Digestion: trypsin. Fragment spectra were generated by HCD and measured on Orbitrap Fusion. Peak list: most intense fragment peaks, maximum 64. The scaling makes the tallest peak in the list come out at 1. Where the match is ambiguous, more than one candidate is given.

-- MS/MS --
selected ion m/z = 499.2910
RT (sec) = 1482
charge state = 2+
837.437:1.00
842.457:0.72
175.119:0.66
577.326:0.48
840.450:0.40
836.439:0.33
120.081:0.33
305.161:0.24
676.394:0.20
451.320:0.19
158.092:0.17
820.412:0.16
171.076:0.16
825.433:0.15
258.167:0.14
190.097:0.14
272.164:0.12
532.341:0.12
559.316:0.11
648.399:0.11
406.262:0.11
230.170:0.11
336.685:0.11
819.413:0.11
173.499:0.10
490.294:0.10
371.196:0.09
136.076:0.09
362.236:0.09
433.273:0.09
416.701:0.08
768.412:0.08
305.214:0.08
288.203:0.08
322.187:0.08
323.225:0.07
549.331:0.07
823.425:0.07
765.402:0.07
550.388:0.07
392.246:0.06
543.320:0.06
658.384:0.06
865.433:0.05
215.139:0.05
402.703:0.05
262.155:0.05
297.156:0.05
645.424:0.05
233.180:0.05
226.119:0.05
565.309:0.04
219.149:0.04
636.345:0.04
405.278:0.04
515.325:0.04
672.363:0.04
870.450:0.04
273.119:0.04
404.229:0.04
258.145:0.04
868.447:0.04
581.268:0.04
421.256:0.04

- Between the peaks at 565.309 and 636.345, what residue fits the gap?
  Subtraction gives 71.036, which matches the residue mass of alanine (A) (71.037).

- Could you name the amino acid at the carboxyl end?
  Arginine, written R.

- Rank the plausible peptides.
  (tmtpro)-GAGSVFR
Confidence: 99%

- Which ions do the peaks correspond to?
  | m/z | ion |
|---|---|
| 120.081 | imm(F) |
| 158.092 | y1-NH3 |
| 175.119 | y1 |
| 305.161 | y2-NH3 |
| 305.214 | cleaved tag |
| 322.187 | y2 |
| 362.236 | b1 |
| 404.229 | y3-NH3 |
| 405.278 | a2 |
| 421.256 | y3 |
| 433.273 | b2 |
| 490.294 | b3 |
| 549.331 | a4 |
| 559.316 | b4-H2O |
| 565.309 | y5 |
| 577.326 | b4 |
| 636.345 | y6 |
| 648.399 | a5 |
| 658.384 | b5-H2O |
| 676.394 | b5 |

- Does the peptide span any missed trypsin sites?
  No missed cleavages.